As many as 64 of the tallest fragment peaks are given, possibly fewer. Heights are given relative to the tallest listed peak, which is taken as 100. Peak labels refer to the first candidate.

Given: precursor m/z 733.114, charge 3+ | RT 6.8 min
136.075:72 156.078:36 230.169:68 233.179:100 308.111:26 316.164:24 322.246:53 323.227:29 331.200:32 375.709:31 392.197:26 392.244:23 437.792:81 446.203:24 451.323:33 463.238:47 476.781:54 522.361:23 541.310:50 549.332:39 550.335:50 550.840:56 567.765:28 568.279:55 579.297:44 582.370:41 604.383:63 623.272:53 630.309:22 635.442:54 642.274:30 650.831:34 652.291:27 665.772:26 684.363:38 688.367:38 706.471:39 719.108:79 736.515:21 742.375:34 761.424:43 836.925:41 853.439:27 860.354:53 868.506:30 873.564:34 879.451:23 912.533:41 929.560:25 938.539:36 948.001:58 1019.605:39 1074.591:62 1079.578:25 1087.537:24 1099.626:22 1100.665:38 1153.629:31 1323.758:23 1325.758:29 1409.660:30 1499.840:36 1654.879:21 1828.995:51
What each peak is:
| m/z | ion |
|---|---|
| 437.792 | b2 2+ |
| 550.840 | b4 2+ |
| 635.442 | y3 |
| 549.332 | y7 2+ |
| 706.471 | y4 |
| 1100.665 | b4 |
| 451.323 | y1 |
| 1323.758 | y9 |
| 522.361 | y2 |
Putative peptide: [TMTpro]-K[TMTpro]HPEPFFALAK[TMTpro] (0.99)
Modified residues: a TMTpro tag on the N-terminus, a TMTpro tag on K1 and a TMTpro tag on K11; Monoisotopic mass: 2196.3241 Da; From protein: NAD-dependent protein deacetylase sirtuin-2 (SIRT2, Q8IXJ6); Protein positions: 126-136

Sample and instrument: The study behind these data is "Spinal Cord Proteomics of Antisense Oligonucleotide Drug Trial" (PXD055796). Sample from Homo sapiens. The proteins underwent trypsin digestion. The fragmentation method was HCD, and the measurements were made on Orbitrap Astral.